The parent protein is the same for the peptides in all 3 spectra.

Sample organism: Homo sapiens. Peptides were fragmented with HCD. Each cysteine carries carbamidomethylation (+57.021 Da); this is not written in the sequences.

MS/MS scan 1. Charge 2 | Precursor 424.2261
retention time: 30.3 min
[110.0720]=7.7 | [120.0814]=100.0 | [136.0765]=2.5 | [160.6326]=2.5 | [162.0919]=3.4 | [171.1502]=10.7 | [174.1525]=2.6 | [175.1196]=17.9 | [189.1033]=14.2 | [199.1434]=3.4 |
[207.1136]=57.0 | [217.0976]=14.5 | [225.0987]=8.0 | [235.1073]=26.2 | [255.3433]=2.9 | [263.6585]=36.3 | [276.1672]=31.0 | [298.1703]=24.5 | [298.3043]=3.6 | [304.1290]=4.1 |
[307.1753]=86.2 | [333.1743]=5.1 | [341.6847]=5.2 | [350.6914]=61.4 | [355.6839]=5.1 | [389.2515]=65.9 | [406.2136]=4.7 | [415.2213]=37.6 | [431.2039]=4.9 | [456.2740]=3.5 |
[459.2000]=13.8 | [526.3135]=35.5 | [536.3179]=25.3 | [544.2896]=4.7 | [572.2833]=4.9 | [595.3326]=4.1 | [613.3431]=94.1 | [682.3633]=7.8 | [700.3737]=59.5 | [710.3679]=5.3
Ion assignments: 110.0720 -> Imm-H, 120.0814 -> Imm-F, 175.1196 -> y1, 207.1136 -> a2, 217.0976 -> b2-H2O, 225.0987 -> internal-SH, 235.1073 -> b2, 263.6585 -> y4 2+, 276.1672 -> y2, 298.1703 -> y5-H2O 2+, 304.1290 -> b3-H2O, 307.1753 -> y5 2+, 341.6847 -> y6-H2O 2+, 350.6914 -> y6 2+, 389.2515 -> y3, 415.2213 -> precursor-H2O 2+, 431.2039 -> a4, 459.2000 -> b4, 526.3135 -> y4, 544.2896 -> a5, 572.2833 -> b5, 595.3326 -> y5-H2O, 613.3431 -> y5, 682.3633 -> y6-H2O, 700.3737 -> y6
Possible sequences:
1. FSSHITR 0.99

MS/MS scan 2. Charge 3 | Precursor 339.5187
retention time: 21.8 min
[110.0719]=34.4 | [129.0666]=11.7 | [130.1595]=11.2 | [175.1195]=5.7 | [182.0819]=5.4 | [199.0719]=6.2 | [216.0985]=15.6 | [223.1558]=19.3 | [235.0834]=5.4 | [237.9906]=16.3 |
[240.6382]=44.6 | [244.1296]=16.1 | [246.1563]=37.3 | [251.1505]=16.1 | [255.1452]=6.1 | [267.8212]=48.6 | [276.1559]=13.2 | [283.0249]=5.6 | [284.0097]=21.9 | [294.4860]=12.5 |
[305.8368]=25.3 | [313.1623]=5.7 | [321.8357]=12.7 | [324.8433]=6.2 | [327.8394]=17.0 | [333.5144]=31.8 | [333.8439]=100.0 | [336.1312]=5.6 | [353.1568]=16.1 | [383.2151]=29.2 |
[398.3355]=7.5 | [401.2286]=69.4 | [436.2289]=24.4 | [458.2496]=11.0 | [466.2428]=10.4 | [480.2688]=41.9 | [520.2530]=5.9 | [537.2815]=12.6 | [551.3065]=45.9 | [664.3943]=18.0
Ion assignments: 110.0719 -> Imm-H, 175.1195 -> y1, 199.0719 -> b2-NH3, 216.0985 -> b2, 223.1558 -> internal-HI-CO, 240.6382 -> y4 2+, 246.1563 -> y2, 251.1505 -> internal-HI, 267.8212 -> y7 3+, 276.1559 -> y5 2+, 305.8368 -> y8 3+, 333.5144 -> precursor-H2O 3+, 333.8439 -> precursor-NH3 3+, 336.1312 -> b3-NH3, 353.1568 -> b3, 383.2151 -> y3, 401.2286 -> y7 2+, 436.2289 -> internal-NHIA, 458.2496 -> y8 2+, 466.2428 -> b4, 480.2688 -> y4, 520.2530 -> b5-NH3, 537.2815 -> b5, 551.3065 -> y5, 664.3943 -> y6
Possible sequences:
1. TNHIAPHAR 0.99

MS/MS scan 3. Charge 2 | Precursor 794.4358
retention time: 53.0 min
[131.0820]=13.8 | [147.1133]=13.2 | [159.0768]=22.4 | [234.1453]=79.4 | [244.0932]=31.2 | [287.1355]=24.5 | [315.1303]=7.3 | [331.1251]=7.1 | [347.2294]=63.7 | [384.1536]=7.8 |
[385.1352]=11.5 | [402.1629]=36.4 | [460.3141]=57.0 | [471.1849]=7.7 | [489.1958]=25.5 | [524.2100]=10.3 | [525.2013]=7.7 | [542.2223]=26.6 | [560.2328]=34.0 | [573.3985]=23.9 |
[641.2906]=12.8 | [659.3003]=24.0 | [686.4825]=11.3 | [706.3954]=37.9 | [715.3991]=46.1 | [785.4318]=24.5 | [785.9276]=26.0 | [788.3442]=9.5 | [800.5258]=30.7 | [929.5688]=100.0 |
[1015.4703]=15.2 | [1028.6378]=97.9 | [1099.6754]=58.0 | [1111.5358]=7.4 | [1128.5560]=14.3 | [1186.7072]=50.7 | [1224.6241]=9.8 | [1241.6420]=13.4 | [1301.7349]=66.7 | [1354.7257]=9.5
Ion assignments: 131.0820 -> a2, 147.1133 -> y1, 159.0768 -> b2, 234.1453 -> y2, 244.0932 -> internal-QD, 287.1355 -> b3, 315.1303 -> internal-AQD, 331.1251 -> internal-QDS, 347.2294 -> y3, 384.1536 -> b4-H2O, 385.1352 -> b4-NH3, 402.1629 -> b4, 460.3141 -> y4, 471.1849 -> b5-H2O, 489.1958 -> b5, 542.2223 -> b6-H2O, 560.2328 -> b6, 573.3985 -> y5, 641.2906 -> b7-H2O, 659.3003 -> b7, 686.4825 -> y6, 706.3954 -> y13-H2O 2+, 715.3991 -> y13 2+, 785.4318 -> precursor-H2O 2+, 785.9276 -> precursor-NH3 2+, 788.3442 -> b8, 800.5258 -> y7, 929.5688 -> y8, 1015.4703 -> b10, 1028.6378 -> y9, 1099.6754 -> y10, 1111.5358 -> b11-NH3, 1128.5560 -> b11, 1186.7072 -> y11, 1224.6241 -> b12-NH3, 1241.6420 -> b12, 1301.7349 -> y12, 1354.7257 -> b13
Possible sequences:
1. SAQDSAVENLLLLSK 0.99

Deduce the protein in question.
DNA-binding protein Ikaros (IKZF1, Q13422).

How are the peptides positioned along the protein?
SAQDSAVENLLLLSK (364-378), TNHIAPHAR (415-423), FSSHITR (505-511).

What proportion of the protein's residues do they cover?
31 out of 519 residues (6%).